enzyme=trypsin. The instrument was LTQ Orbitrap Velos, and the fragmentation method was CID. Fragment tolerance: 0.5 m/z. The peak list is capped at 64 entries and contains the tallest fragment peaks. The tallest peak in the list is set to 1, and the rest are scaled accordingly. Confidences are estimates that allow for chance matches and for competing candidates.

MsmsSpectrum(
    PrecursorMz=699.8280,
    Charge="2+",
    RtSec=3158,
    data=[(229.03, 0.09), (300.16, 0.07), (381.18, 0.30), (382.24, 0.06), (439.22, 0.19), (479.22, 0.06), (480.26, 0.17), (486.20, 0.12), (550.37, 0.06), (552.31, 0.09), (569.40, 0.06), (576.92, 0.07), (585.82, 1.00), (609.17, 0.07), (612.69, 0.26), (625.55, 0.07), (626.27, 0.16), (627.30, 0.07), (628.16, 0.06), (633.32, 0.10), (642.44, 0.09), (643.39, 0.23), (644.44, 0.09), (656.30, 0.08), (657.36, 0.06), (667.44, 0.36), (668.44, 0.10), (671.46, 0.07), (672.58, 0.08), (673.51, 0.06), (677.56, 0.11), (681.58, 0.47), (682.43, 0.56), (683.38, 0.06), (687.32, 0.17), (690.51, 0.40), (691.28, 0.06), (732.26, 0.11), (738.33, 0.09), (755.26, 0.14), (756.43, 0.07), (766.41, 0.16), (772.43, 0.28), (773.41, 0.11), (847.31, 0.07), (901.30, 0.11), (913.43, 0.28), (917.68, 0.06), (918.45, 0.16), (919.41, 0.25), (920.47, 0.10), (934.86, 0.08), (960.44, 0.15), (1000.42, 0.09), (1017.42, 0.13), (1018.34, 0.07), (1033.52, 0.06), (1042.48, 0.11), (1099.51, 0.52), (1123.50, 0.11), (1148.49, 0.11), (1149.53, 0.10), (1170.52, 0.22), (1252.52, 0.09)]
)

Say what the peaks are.
439.22 is y3+; 552.31 is y4+; 667.44 is y5+; 766.41 is y6+; 913.43 is y7+; 1042.48 is y8+; 1099.51 is y9+; 550.37 is y9++; 1170.52 is y10+; 585.82 is y10++; 642.44 is y11++; 229.03 is b2+; 300.16 is b3+; 486.20 is b5+; 633.32 is b6+; 732.26 is b7+; 847.31 is b8+; 960.44 is b9+; 1123.50 is b10+; 1252.52 is b11+; 576.92 is y10-H2O++; 690.51 is parent-H2O++; 668.44 is y5+ M+1

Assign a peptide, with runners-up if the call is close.
DLAGEM(ox)VDLYEK, 99%

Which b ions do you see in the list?
b2, b3, b5, b6, b7, b8, b9, b10 and b11.

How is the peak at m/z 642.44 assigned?
m/z 642.44 is assigned as y11++, that is, the last 11 residues (LAGEMVDLYEK), charge 2+.

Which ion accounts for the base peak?
The signal at m/z 585.82 is annotated y10++: the last 10 residues (AGEMVDLYEK), charge 2+.